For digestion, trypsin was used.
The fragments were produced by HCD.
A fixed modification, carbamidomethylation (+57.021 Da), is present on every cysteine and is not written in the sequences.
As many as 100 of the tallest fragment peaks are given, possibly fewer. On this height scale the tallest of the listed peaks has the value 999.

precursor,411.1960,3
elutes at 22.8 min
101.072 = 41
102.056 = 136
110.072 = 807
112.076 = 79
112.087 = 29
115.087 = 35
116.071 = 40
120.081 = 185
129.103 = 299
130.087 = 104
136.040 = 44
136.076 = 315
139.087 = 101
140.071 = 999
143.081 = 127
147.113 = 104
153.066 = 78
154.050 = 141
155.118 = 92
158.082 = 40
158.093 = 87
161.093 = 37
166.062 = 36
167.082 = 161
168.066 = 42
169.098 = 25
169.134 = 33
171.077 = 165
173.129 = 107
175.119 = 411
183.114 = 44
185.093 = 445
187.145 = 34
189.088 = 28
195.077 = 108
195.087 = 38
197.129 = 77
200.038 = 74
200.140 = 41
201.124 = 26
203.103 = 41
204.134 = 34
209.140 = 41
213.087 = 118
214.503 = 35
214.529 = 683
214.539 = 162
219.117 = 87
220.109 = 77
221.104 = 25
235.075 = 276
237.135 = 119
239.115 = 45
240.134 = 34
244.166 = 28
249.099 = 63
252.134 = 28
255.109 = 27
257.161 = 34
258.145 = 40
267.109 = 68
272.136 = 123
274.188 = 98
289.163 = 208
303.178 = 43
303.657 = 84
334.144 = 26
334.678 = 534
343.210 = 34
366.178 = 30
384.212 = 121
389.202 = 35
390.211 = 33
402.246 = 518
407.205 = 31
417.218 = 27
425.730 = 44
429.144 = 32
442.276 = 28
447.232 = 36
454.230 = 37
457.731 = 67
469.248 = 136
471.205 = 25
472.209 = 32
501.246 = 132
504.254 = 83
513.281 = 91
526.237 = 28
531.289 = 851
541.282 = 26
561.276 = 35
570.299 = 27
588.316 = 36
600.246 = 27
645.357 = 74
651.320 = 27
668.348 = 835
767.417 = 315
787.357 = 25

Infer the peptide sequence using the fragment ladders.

The precursor m/z of 411.1960 at charge 3+ translates to a neutral mass of 1230.566 Da.

y ladder (C-terminus first), start = water + proton (19.018):
y1 175.119: +156.101 = R
y2 289.163: +114.044 = N
y3 402.246: +113.083 = L/I
y4 531.289: +129.043 = E
y5 668.348: +137.059 = H
y6 767.417: +99.069 = V
From the final y ion to the whole peptide (MH+): 464.16 = an unread stretch

Combined: {464.16}VHELNR. These steps give only the mass of each gap. I and L are not distinguished.

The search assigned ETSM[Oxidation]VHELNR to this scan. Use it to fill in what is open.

ETSM[Oxidation] accounts for the 464.16 gap (calc. 464.158).
Whole peptide: calculated 1230.566 Da, measured 1230.566.

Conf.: very high, 99%
Matched peaks: y1 = 175.119 | y2 = 289.163 | y3 = 402.246 | y4 = 531.289 | y5 = 668.348 | y5²⁺ = 334.678 | y6 = 767.417 | y6²⁺ = 384.212 | y7²⁺ = 457.731 | y8²⁺ = 501.246 | b8²⁺ = 472.209 | y1-NH3 = 158.093 | y2-NH3 = 272.136 | y4-H2O = 513.281 | y5-NH3 = 651.320 | y7-CH4SO²⁺ = 425.730 | y8-CH4SO²⁺ = 469.248 | b2-H2O = 213.087 | a1 = 102.056 | a2 = 203.103 | internal TS-CO = 161.093 | internal TS-H2O = 171.077 | internal TS = 189.088 | internal VH-CO = 209.140 | internal SM[Oxidation] = 235.075 | internal VH = 237.135 | internal HE-CO = 239.115 | internal HE-H2O = 249.099 | internal HE = 267.109 | internal SM[Oxidation]V = 334.144 | internal VHE = 366.178 | internal SM[Oxidation]VH = 471.205 | immonium H = 110.072 | immonium R-NH3 = 112.087